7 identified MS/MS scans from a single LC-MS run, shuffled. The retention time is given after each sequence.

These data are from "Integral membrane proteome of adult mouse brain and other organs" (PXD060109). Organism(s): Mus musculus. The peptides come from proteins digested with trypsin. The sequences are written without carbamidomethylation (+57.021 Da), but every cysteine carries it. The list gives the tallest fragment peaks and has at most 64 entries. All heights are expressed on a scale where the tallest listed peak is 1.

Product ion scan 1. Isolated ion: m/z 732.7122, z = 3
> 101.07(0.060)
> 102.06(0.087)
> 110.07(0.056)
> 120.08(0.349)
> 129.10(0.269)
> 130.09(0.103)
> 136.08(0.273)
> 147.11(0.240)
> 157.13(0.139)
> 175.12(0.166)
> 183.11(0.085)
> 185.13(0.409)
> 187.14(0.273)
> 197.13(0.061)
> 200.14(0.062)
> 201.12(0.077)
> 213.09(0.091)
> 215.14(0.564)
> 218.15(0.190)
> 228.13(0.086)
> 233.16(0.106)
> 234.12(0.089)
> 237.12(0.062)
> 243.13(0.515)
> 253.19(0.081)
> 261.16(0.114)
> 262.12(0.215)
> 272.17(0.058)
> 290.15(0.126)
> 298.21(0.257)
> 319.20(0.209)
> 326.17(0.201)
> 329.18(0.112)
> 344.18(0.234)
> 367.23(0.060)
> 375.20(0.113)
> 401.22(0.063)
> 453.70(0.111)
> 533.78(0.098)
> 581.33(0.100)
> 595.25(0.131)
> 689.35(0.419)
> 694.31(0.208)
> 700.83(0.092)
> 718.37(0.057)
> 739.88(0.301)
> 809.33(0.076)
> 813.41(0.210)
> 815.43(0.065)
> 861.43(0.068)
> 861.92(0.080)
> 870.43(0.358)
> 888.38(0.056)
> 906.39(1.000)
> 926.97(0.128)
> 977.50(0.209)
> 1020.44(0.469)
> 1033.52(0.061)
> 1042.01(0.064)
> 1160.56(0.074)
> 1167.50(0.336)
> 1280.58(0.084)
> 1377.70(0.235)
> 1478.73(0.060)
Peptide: IETLNFTPVDDRVDYVTAK, 99%
Fragment ions: 102.06 = imm E; 120.08 = imm F; 129.10 = y1-H2O+; 130.09 = y1-NH3+; 136.08 = imm Y; 147.11 = y1+; 197.13 = PV internal; 200.14 = y2-H2O+; 201.12 = y2-NH3+; 215.14 = a2+; 218.15 = y2+; 228.13 = LN internal; 234.12 = NF-CO internal; 243.13 = b2+; 262.12 = NF internal; 319.20 = y3+; 326.17 = b3-H2O+; 329.18 = TLN internal; 344.18 = b3+; 375.20 = LNF internal; 533.78 = y9++; 581.33 = y5+; 689.35 = y12++; 718.37 = b6+; 739.88 = y13++; 813.41 = y14++; 861.43 = y15-H2O++; 861.92 = y15-NH3++; 870.43 = y15++; 926.97 = y16++; 977.50 = y17++; 1042.01 = y18++; 1377.70 = y12+; 1478.73 = y13+
Elution time: 104.2 minutes

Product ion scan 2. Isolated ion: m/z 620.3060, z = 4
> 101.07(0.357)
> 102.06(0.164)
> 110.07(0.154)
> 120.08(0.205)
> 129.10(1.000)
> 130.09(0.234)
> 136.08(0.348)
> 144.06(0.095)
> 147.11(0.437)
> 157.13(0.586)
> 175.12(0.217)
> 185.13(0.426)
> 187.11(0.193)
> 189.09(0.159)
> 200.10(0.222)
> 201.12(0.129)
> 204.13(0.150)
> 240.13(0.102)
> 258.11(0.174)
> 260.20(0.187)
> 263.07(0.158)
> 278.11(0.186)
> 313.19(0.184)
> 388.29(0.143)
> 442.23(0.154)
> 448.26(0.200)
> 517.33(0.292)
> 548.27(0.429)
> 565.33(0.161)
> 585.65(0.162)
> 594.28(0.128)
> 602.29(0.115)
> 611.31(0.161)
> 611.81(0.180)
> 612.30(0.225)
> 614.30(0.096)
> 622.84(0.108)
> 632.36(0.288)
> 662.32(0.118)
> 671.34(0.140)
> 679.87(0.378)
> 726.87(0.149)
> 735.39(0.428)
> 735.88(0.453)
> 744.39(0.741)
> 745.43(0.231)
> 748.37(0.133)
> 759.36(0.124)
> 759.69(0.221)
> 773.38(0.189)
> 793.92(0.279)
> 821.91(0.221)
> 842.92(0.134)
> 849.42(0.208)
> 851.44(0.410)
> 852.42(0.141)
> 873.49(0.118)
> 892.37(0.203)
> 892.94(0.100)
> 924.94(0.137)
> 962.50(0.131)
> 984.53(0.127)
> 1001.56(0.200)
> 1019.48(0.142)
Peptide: LAQESTM(ox)DVENDKQQLDEKLK, 99%
Fragment ions: 101.07 = imm Q; 102.06 = imm E; 129.10 = y1-H2O+; 130.09 = y1-NH3+; 147.11 = y1+; 157.13 = a2+; 185.13 = b2+; 189.09 = ST internal; 200.10 = AQ internal; 258.11 = QE internal; 260.20 = y2+; 263.07 = M(ox)D internal; 313.19 = b3+; 388.29 = y3+; 442.23 = b4+; 517.33 = y4+; 565.33 = y9++; 612.30 = b6-H2O+; 622.84 = y10++; 632.36 = y5+; 679.87 = y11++; 735.39 = y12-H2O++; 735.88 = y12-NH3++; 744.39 = y12++; 793.92 = y13++; 842.92 = y14-NH3++; 851.44 = y14++; 873.49 = y7+; 892.37 = b8+; 924.94 = y15++; 984.53 = y8-NH3+; 1001.56 = y8+
Elution time: 69.2 minutes

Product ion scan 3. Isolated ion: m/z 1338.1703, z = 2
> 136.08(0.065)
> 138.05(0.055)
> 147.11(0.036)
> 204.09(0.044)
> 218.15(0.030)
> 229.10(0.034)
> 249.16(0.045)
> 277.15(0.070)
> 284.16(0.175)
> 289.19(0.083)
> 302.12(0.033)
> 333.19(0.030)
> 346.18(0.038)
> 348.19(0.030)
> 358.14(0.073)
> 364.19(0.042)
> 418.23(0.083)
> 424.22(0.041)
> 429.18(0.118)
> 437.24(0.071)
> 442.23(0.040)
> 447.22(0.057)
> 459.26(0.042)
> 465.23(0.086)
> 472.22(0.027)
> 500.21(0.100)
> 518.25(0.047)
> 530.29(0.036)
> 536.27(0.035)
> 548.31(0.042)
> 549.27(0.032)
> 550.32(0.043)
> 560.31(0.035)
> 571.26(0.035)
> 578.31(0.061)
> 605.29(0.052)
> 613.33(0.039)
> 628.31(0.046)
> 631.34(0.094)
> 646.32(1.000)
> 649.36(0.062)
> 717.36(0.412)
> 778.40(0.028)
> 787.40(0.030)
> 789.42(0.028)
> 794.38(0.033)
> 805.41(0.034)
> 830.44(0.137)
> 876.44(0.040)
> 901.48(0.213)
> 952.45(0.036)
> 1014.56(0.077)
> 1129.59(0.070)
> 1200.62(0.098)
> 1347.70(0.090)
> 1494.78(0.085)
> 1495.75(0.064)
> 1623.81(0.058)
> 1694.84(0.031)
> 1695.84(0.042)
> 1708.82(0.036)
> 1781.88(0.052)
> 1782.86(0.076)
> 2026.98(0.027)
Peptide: TSLYLASSASAEFFADIALAPMEAAK, 99%
Fragment ions: 136.08 = imm Y; 147.11 = y1+; 218.15 = y2+; 229.10 = PM internal; 249.16 = LY-CO internal; 277.15 = LY internal; 284.16 = b3-H2O+; 289.19 = y3+; 346.18 = SLY-H2O internal; 348.19 = YLA internal; 358.14 = PME internal; 364.19 = SLY internal; 418.23 = y4+; 429.18 = APME internal; 437.24 = a4+; 447.22 = b4-H2O+; 465.23 = b4+; 500.21 = PMEAA internal; 549.27 = y5+; 550.32 = a5+; 560.31 = b5-H2O+; 578.31 = b5+; 628.31 = y6-H2O+; 631.34 = b6-H2O+; 646.32 = y6+; 649.36 = b6+; 717.36 = y7+; 805.41 = b8-H2O+; 830.44 = y8+; 876.44 = b9-H2O+; 901.48 = y9+; 1014.56 = y10+; 1129.59 = y11+; 1200.62 = y12+; 1347.70 = y13+; 1494.78 = y14+; 1623.81 = y15+; 1694.84 = y16+; 1695.84 = y16+ iso1; 1781.88 = y17+; 2026.98 = y20+
Elution time: 143.6 minutes

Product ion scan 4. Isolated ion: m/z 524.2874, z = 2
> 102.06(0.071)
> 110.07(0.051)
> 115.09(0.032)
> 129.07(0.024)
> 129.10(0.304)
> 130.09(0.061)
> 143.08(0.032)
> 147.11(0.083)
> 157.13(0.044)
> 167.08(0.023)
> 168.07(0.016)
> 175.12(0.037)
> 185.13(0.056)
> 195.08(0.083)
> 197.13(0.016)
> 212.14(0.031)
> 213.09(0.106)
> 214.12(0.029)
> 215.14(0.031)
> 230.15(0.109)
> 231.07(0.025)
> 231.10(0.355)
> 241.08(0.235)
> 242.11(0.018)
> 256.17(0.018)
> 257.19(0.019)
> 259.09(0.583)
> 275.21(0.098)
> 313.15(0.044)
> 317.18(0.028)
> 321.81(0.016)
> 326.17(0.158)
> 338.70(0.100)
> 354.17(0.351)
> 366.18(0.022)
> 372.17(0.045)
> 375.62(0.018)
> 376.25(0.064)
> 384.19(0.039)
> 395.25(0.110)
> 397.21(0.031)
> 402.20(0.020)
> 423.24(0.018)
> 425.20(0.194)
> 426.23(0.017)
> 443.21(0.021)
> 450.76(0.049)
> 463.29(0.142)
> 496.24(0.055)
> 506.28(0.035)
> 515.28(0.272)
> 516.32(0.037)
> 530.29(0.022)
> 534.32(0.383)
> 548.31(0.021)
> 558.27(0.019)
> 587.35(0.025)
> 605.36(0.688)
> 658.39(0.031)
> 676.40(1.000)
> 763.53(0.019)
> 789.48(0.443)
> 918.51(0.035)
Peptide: EEIAAASTKK, 99%
Fragment ions: 102.06 = a1+; 115.09 = AA-CO internal; 129.10 = y1-H2O+; 130.09 = y1-NH3+; 143.08 = AA internal; 147.11 = y1+; 157.13 = IA-CO internal; 185.13 = IA internal; 212.14 = TK-H2O internal; 214.12 = AAA internal; 230.15 = TK internal; 231.10 = a2+; 241.08 = b2-H2O+; 256.17 = IAA internal; 259.09 = b2+; 275.21 = y2+; 317.18 = STK internal; 338.70 = y7++; 354.17 = b3-H2O+; 372.17 = b3+; 376.25 = y3+; 395.25 = y8++; 425.20 = b4-H2O+; 450.76 = y9-H2O++; 463.29 = y4+; 496.24 = b5-H2O+; 515.28 = prec-H2O++; 516.32 = y5-H2O+; 534.32 = y5+; 587.35 = y6-H2O+; 605.36 = y6+; 658.39 = y7-H2O+; 676.40 = y7+; 789.48 = y8+
Elution time: 20.5 minutes

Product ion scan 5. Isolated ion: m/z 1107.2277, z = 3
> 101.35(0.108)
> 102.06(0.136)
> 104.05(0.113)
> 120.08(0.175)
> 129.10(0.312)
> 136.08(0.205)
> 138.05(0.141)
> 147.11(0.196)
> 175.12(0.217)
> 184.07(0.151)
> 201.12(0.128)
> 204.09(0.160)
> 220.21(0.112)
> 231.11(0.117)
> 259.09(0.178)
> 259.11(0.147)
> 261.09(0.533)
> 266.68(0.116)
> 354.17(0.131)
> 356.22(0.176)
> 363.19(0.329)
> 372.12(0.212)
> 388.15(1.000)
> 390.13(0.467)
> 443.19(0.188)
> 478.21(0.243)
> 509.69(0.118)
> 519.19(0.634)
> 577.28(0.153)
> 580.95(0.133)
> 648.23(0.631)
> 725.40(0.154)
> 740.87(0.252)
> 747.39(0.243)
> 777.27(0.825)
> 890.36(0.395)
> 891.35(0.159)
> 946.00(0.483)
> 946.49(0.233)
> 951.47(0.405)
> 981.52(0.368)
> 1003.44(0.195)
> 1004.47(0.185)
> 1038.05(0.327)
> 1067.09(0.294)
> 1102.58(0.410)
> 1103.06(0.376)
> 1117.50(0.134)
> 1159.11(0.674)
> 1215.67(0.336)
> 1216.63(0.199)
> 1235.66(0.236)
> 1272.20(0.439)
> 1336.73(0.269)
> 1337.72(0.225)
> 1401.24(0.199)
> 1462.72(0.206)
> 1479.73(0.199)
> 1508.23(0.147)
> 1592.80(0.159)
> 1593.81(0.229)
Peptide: (pyro)-QFEMEELILELAAQVLEDKGVGFGLVDSEK, 99%
Fragment ions: 102.06 = imm E; 104.05 = imm M; 120.08 = imm F; 129.10 = y1-H2O+; 147.11 = y1+; 231.11 = a2+; 259.11 = b2+; 261.09 = EM internal; 356.22 = ELI internal; 363.19 = y3+; 372.12 = EME-H2O internal; 388.15 = b3+; 390.13 = EME internal; 478.21 = y4+; 519.19 = b4+; 577.28 = y5+; 648.23 = b5+; 747.39 = y7+; 777.27 = b6+; 890.36 = b7+; 946.00 = y18++; 951.47 = y9+; 981.52 = y19++; 1003.44 = b8+; 1038.05 = y20++; 1102.58 = y21++; 1159.11 = y22++; 1215.67 = y23++; 1235.66 = y12+; 1272.20 = y24++; 1336.73 = y25++; 1401.24 = y26++; 1462.72 = y14-NH3+; 1479.73 = y14+; 1592.80 = y15+
Elution time: 153.7 minutes

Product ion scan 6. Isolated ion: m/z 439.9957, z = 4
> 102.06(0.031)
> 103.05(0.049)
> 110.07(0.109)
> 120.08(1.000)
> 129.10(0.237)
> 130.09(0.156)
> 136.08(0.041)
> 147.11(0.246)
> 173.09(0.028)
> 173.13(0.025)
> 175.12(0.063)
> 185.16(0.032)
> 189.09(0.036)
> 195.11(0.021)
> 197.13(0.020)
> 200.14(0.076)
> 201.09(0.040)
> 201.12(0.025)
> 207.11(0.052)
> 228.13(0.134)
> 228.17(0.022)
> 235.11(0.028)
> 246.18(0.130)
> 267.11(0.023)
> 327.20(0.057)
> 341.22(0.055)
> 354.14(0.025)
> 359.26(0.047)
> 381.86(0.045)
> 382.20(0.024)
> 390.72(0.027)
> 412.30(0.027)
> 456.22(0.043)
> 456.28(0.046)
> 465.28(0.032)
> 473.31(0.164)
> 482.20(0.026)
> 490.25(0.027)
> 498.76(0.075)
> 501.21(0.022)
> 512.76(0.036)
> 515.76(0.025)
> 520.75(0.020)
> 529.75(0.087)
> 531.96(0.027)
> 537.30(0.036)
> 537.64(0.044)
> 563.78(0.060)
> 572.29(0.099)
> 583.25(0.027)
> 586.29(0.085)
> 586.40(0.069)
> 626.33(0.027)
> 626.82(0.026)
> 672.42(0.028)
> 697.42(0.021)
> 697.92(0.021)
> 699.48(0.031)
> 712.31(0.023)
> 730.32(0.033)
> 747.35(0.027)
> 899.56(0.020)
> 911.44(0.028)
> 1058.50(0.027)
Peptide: FSEHQTKAEILNLVK, 99%
Fragment ions: 102.06 = imm E; 110.07 = imm H; 120.08 = imm F; 129.10 = y1-H2O+; 130.09 = y1-NH3+; 147.11 = y1+; 173.09 = AE-CO internal; 200.14 = KA internal; 201.09 = AE internal; 207.11 = a2+; 228.13 = LN internal; 228.17 = y2-H2O+; 235.11 = b2+; 246.18 = y2+; 267.11 = EH internal; 327.20 = NLV internal; 341.22 = ILN internal; 354.14 = SEH internal; 359.26 = y3+; 456.22 = b8-H2O++; 456.28 = y4-NH3+; 465.28 = y12+++; 473.31 = y4+; 482.20 = SEHQ internal; 501.21 = b4+; 520.75 = b9-H2O++; 529.75 = b9++; 537.30 = y14+++; 537.64 = y14+++ iso1; 586.29 = b10++; 586.40 = y5+; 697.42 = y12++; 697.92 = y12++ iso1; 699.48 = y6+; 712.31 = b6-H2O+; 730.32 = b6+; 899.56 = y8+; 911.44 = b8-H2O+; 1058.50 = b9+
Elution time: 86.1 minutes

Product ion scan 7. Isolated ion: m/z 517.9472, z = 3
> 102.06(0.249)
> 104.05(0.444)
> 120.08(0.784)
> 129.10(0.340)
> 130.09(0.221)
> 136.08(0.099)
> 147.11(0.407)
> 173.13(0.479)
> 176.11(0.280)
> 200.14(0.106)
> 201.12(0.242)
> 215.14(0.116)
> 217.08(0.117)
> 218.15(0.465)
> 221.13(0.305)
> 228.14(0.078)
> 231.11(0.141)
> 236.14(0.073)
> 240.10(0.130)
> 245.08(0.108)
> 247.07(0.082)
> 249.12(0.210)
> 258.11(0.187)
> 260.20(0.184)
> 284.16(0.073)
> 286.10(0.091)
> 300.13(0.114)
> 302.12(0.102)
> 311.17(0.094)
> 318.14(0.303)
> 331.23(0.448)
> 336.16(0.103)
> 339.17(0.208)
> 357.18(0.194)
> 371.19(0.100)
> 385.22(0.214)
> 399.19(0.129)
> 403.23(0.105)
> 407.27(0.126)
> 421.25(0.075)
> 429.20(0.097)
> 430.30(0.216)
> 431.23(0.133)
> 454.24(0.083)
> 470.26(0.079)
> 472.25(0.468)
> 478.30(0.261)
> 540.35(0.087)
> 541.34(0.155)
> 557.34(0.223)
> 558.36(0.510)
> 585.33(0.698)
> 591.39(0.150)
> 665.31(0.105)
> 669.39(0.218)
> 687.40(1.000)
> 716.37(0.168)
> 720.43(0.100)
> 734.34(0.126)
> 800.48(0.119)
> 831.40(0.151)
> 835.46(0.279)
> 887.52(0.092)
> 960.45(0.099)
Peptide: FTSITDSLEQVLAK, 99%
Fragment ions: 102.06 = imm E; 120.08 = imm F; 129.10 = y1-H2O+; 130.09 = y1-NH3+; 147.11 = y1+; 200.14 = y2-H2O+; 201.12 = y2-NH3+; 215.14 = IT internal; 217.08 = TD internal; 218.15 = y2+; 221.13 = a2+; 228.14 = QV internal; 231.11 = b2-H2O+; 240.10 = EQ-H2O internal; 249.12 = b2+; 258.11 = EQ internal; 318.14 = b3-H2O+; 331.23 = y3+; 336.16 = b3+; 339.17 = EQV-H2O internal; 357.18 = EQV internal; 371.19 = LEQ internal; 430.30 = y4+; 431.23 = b4-H2O+; 470.26 = LEQV internal; 558.36 = y5+; 665.31 = b6+; 669.39 = y6-H2O+; 687.40 = y6+; 734.34 = b7-H2O+; 800.48 = y7+; 887.52 = y8+
Elution time: 132.9 minutes